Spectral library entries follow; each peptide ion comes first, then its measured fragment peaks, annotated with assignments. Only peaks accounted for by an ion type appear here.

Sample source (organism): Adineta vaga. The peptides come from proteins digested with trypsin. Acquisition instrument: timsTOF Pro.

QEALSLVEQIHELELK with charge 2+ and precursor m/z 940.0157
{1879.016, 1000} = p
{1138.609, 129} = y9
{1437.790, 107} = y12
{1621.913, 83} = y14
{329.147, 81} = b3
{1237.676, 80} = y10
{511.249, 78} = b5-18
{741.415, 71} = b7
{1009.566, 69} = y8
{768.425, 64} = y6
{442.231, 61} = b4
{881.510, 59} = y7
{631.368, 58} = y5
{502.325, 51} = y4
{529.262, 49} = b5
{624.336, 49} = b6-18
{724.387, 45} = b7-17
{1750.953, 39} = y15
{371.232, 38} = y3-18
{642.348, 38} = b6
{424.217, 34} = b4-18
{260.196, 31} = y2
{1111.601, 29} = b10
{389.236, 24} = y3
{801.913, 23} = b14-17^2+
{312.118, 23} = b3-17
{625.322, 22} = b6-17
{723.404, 19} = b7-18
{998.514, 19} = b9
{980.496, 18} = b9-18
{258.107, 16} = b2
{1490.785, 16} = b13
{1472.766, 16} = b13-18
{870.454, 15} = b8
{512.232, 15} = b5-17
{1351.763, 12} = y11 iso1
{810.424, 12} = b14^2+
{1350.749, 10} = y11
Assignment confidence: 99%

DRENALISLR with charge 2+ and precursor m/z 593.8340
{1186.657, 1000} = p
{1071.630, 106} = y9
{915.524, 42} = y8
{699.343, 29} = b6
{601.404, 25} = y5
{812.427, 23} = b7
{586.258, 23} = b5
{672.444, 22} = y6
{786.483, 20} = y7
{1012.546, 19} = b9
{899.462, 19} = b8
{984.544, 18} = a9
{488.322, 12} = y4
{1054.612, 11} = y9-17
Assignment confidence: 99%

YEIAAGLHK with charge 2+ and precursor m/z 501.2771
{596.352, 1000} = y6
{709.435, 848} = y7
{838.484, 398} = y8
{293.114, 355} = b2
{265.118, 324} = a2
{525.313, 298} = y5
{284.173, 162} = y2
{454.277, 153} = y4
{820.469, 103} = y8-18
{266.163, 57} = y2-18
{406.200, 50} = b3
{492.277, 49} = p-18^2+
{397.251, 36} = y3
{477.239, 33} = b4
{355.224, 21} = y7^2+
Assignment confidence: 99%

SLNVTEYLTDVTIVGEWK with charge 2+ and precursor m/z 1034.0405
{519.257, 1000} = y4
{1147.601, 935} = y10
{618.325, 886} = y5
{807.388, 750} = b7
{1046.553, 703} = y9
{315.166, 682} = b3
{1260.684, 639} = y11
{832.456, 590} = y7
{414.239, 537} = b4
{789.375, 467} = b7-18
{931.523, 458} = y8
{2067.064, 440} = p
{515.281, 405} = b5
{1423.738, 400} = y12
{626.310, 396} = b6-18
{644.325, 364} = b6
{731.409, 347} = y6
{920.479, 332} = b8
{386.242, 281} = a4
{333.194, 237} = y2
{497.272, 211} = b5-18
{462.240, 163} = y3
{1552.791, 158} = y13
{498.259, 133} = b5-17
{1653.833, 102} = y14
{933.979, 68} = y16^2+
{924.980, 55} = y16-18^2+
Assignment confidence: 99%

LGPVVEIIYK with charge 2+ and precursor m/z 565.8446
{764.456, 1000} = y6
{960.579, 726} = y8
{665.387, 428} = y5
{863.527, 364} = y7
{1017.602, 243} = y9
{538.324, 163} = PVVEI internal
{595.349, 102} = b6
{310.174, 96} = y2
{708.429, 90} = b7
{455.290, 76} = VEII internal
{509.811, 71} = y9^2+ iso1
{509.306, 65} = y9^2+
{342.204, 63} = VEI internal
{423.262, 60} = y3
{536.340, 56} = y4
{441.272, 42} = VVEI internal
{367.234, 36} = b4
{339.241, 35} = a4
{229.116, 31} = VE internal
{254.149, 30} = GPV internal
{356.218, 29} = EII internal
{268.166, 26} = b3
Assignment confidence: 99%

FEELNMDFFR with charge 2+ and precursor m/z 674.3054
{829.365, 1000} = y6
{1071.491, 897} = y8
{715.322, 468} = y5
{942.453, 418} = y7
{584.282, 337} = y4
{406.160, 251} = b3
{469.256, 191} = y3
{1053.481, 166} = y8-18
{277.120, 163} = b2
{249.124, 130} = a2
{1200.536, 98} = y9
{812.339, 94} = y6-17
{322.188, 81} = y2
{1026.436, 38} = b8
{1182.536, 35} = y9-18
{633.288, 23} = b5
{452.227, 20} = y3-17
{1183.500, 14} = y9-17
{764.334, 14} = b6
{259.091, 14} = EE internal
{241.082, 13} = EE-18 internal
{665.799, 13} = p-17^2+
Assignment confidence: 99%